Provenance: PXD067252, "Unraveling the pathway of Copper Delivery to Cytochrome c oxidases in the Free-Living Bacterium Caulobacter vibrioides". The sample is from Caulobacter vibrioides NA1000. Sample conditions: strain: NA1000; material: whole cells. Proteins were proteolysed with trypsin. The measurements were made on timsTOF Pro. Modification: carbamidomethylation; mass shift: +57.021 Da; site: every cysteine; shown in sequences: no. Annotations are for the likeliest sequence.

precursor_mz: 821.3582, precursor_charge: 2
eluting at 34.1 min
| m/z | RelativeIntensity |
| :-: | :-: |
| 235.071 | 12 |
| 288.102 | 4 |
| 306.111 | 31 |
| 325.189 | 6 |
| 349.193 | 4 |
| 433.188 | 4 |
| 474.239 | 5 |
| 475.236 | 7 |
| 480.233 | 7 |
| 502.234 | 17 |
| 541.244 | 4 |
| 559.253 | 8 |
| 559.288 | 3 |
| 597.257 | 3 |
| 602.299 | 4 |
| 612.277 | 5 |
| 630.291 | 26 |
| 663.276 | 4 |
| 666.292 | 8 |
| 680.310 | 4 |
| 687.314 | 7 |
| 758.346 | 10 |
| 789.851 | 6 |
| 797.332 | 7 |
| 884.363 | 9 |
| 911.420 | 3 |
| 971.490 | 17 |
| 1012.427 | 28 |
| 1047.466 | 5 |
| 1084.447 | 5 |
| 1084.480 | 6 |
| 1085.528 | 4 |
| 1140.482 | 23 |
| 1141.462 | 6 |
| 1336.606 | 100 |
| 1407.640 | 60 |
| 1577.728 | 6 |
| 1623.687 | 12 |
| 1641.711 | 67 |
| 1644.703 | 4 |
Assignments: 349.193: y3 | 480.233: y4 | 666.292: y6 | 797.332: y7 | 884.363: y8 | 1012.427: y10 | 1140.482: y12 | 1336.606: y14 | 1407.640: y15 | 235.071: b2 | 306.111: b3 | 502.234: b5 | 559.253: b6 | 630.291: b7 | 687.314: b8 | 758.346: b9 | 1047.466: b12 | 288.102: b3-H2O | 541.244: b6-H2O | 612.277: b7-H2O | 474.239: a5 | 602.299: a7 | 1641.711: p | 325.189: internal APVG
Proposed peptides: {"SM(ox)APVGAGASMADMMAK": "confident, 99%"}
Mods: oxidation on M2
Molecular formula: C65H112N18O23S4
Precursor mass error: -0.7 ppm
Bond coverage: 12 of 16
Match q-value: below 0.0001
From protein: Translation initiation factor IF-2 (infB, Q9AC25)
Residues: 782-798
Protein's organism: Caulobacter vibrioides
Residues whose order the peaks leave open: S1-M2, P4-V5, M15-K17